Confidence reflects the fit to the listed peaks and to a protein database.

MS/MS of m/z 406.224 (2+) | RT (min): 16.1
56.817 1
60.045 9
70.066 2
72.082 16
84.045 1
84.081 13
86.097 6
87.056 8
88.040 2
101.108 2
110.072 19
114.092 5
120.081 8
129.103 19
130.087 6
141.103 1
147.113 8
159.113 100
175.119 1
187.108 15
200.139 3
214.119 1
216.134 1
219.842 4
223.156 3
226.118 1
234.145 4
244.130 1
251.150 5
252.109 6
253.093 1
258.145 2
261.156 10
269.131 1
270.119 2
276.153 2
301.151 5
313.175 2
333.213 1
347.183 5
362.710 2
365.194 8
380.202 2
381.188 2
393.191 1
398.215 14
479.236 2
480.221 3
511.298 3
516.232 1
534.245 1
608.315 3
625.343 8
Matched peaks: 60.045 a1 | 72.082 imm. V | 84.081 imm. K-NH3 | 86.097 imm. L/I | 87.056 imm. N | 101.108 imm. K | 110.072 imm. H | 129.103 y1-H2O | 130.087 y1-NH3 | 147.113 y1 | 159.113 a2 | 187.108 b2 | 214.119 internal VN | 223.156 internal IH-CO | 244.130 y2-NH3 | 251.150 internal IH | 252.109 internal HN | 261.156 y2 | 276.153 b5++ | 301.151 b3 | 313.175 y5++ | 362.710 y6++ | 365.194 internal NIH | 380.202 y3-H2O | 381.188 y3-NH3 | 398.215 y3 | 479.236 internal NIHN | 511.298 y4 | 608.315 y5-NH3 | 625.343 y5
Suggested sequence: SVNIHNK
Chance of being right: 99%
Share of listed intensity explained: 85%
Bond coverage: 6 of 6
Protein: MIP25881p (Dmel\CG6280, A1Z9H0)
Protein positions: 627-633
Protein's organism: Drosophila melanogaster
Residues whose order the peaks leave open: none

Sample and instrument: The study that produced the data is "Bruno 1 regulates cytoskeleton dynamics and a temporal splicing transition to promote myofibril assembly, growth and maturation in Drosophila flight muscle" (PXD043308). The biological source of the sample is Drosophila melanogaster. Sample conditions: material: flight muscle. Cleaved with trypsin. Note that the data were acquired on Q Exactive HF with HCD fragmentation.